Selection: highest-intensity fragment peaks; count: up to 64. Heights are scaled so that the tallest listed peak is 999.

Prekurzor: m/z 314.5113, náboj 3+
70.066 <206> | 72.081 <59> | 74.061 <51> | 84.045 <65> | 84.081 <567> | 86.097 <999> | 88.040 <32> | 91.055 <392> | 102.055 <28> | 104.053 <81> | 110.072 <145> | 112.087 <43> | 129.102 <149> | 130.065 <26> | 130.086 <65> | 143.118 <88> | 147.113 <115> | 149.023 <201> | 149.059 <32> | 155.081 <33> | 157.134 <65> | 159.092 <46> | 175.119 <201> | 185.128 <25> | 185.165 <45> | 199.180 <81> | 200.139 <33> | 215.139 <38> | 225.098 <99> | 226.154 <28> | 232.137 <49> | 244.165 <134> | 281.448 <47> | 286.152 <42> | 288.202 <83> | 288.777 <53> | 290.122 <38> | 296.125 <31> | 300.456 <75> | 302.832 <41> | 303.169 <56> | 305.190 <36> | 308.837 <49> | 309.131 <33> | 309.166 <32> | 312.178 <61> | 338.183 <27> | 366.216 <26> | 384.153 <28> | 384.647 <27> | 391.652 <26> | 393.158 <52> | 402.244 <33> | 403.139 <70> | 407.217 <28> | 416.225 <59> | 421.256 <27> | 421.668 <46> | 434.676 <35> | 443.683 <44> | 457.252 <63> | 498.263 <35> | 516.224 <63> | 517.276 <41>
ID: KLEHTWK, 70%
Measured neutral mass: 940.512 Da
Fragment matches: 147.11: y1 +K | 74.06: y1(2+) | 286.15: y4(2+) +HTW | 407.22: y6(2+) +LE | 129.10: y1-H2O | 130.09: y1-NH3 | 416.23: y3-H2O | 308.84: parent-NH3(3+) | 84.05: immonium E-H2O | 84.08: immonium K-NH3 | 86.10: immonium L/I | 102.06: immonium E | 110.07: immonium H | 159.09: immonium W

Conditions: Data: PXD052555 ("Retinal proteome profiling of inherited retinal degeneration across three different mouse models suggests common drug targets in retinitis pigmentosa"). The sample derives from Mus musculus. Recorded for this sample: material: retina; genotype: Pde6b rd10 homozygous; health: retinitis pigmentosa model; time: postnatal day 38; setting: dark rearing to postnatal day 28, then cyclic light rearing for 9 days; sex: male. The digest was prepared with trypsin. Instrument used: Q Exactive. Fragmentation used: HCD.